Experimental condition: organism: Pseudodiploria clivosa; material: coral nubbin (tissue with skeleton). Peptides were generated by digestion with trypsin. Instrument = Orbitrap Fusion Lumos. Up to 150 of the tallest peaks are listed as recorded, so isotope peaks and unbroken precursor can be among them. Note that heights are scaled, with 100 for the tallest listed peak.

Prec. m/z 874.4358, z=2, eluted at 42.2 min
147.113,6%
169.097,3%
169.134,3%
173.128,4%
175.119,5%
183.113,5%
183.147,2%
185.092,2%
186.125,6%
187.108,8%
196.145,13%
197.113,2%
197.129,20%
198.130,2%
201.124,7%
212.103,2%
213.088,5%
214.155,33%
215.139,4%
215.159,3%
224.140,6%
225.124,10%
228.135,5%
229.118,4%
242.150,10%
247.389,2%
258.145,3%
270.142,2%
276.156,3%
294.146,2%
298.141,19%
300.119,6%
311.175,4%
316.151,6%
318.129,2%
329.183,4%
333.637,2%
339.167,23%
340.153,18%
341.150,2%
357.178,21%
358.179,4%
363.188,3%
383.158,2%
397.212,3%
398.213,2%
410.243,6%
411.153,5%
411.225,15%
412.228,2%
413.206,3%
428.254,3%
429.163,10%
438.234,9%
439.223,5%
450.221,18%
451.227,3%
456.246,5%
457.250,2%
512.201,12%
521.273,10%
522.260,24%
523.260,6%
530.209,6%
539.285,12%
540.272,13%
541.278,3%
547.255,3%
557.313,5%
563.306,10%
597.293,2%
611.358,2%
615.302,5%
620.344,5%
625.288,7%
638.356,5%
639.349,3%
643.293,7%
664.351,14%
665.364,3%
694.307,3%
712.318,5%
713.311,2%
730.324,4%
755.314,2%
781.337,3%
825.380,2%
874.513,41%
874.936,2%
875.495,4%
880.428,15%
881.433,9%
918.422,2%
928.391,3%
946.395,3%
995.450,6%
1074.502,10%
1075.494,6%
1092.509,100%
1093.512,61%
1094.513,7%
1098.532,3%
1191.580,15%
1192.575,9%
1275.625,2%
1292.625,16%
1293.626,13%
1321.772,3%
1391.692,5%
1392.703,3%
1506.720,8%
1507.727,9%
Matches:
* QIDVTVPDSETLSSEK, 99%
PTMs: none | Chemical formula: C73H122N18O31 | Theoretical neutral mass: 1746.8523 Da | Explained intensity: 70% | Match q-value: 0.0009 | Residues whose order the peaks leave open: Q1-I2, S9-E10
Fragment annotation: y1 (147.113); internal-VP-CO (169.134); internal-VT-CO (173.128); internal-VT-H2O (183.113); internal-PD-CO (185.092); internal-VP (197.129); internal-VP iso1 (198.130); internal-VT (201.124); internal-PD (213.088); a2 (214.155); internal-TL (215.139); a2 iso1 (215.159); b2-H2O (224.140); b2-NH3 (225.124); internal-ID (229.118); b2 (242.150); y2-H2O (258.145); y2 (276.156); internal-DVT-H2O (298.141); internal-PDS (300.119); internal-DVT (316.151); internal-SET (318.129); a3 (329.183); b3-H2O (339.167); b3-NH3 (340.153); b3 (357.178); b3 iso1 (358.179); y3 (363.188); internal-TVPD (413.206); a4 (428.254); internal-PDSE (429.163); b4-H2O (438.234); b4-NH3 (439.223); y4 (450.221); y4 iso1 (451.227); b4 (456.246); b4 iso1 (457.250); internal-PDSET (530.209); b5-H2O (539.285); b5-NH3 (540.272); b5-NH3 iso1 (541.278); y5 (563.306); b6-H2O (638.356); internal-PDSETL (643.293); y6 (664.351); y8 (880.428); y8 iso1 (881.433); y9 (995.450); y10-H2O (1074.502); y10 (1092.509); y10 iso1 (1093.512); y10 iso2 (1094.513); y11 (1191.580); y11 iso1 (1192.575); y12 (1292.625); y12 iso1 (1293.626); y13 (1391.692); y13 iso1 (1392.703); y14 (1506.720); y14 iso1 (1507.727)